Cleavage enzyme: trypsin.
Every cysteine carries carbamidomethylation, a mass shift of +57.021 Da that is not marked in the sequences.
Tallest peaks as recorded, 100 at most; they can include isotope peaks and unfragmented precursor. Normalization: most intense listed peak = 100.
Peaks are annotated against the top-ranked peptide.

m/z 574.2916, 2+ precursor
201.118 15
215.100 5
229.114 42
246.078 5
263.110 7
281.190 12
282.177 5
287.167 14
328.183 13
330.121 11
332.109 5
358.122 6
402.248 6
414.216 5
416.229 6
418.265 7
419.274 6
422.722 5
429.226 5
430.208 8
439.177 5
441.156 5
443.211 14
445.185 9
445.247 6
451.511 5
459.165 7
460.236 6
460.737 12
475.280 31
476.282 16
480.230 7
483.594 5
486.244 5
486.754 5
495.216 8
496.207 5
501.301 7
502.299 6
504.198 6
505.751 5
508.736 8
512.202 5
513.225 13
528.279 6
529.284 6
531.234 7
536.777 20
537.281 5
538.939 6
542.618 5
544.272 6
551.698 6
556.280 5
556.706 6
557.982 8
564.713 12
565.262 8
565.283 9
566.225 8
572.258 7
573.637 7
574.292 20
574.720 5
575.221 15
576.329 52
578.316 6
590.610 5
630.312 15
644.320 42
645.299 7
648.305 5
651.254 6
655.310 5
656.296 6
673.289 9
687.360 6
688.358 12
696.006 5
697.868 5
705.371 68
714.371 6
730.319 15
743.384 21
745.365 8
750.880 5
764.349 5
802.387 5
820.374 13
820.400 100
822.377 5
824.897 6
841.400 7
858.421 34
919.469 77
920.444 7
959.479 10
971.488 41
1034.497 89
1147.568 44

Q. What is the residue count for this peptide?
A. 11 residues in total.

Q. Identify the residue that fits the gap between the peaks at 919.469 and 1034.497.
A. The spacing of 115.028 matches aspartate (D), whose residue mass is 115.027.

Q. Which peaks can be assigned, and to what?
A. 418.265 y4, 475.280 y5, 576.329 y6, 705.371 y7, 820.400 y8, 919.469 y9, 460.236 y9^2, 1034.497 y10, 229.114 b2, 328.183 b3, 443.211 b4, 572.258 b5, 673.289 b6, 730.319 b7, 858.421 b8, 971.488 b9, 486.244 b9^2, 536.777 b10^2, 687.360 y7-H2O, 688.358 y7-NH3, 802.387 y8-H2O, 508.736 y10-H2O^2, 841.400 b8-NH3, 201.118 a2, 565.283 prec-H2O^2, 574.292 prec^2, 1147.568 prec, 215.100 int(DV), 287.167 int(TGK), 476.282 y5 isotope, 537.281 b10^2 isotope

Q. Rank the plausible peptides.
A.
#1 IDVDETGKITG - 0.99

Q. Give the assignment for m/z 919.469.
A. For m/z 919.469, the assignment is y9: the last 9 residues (VDETGKITG), charge 1+.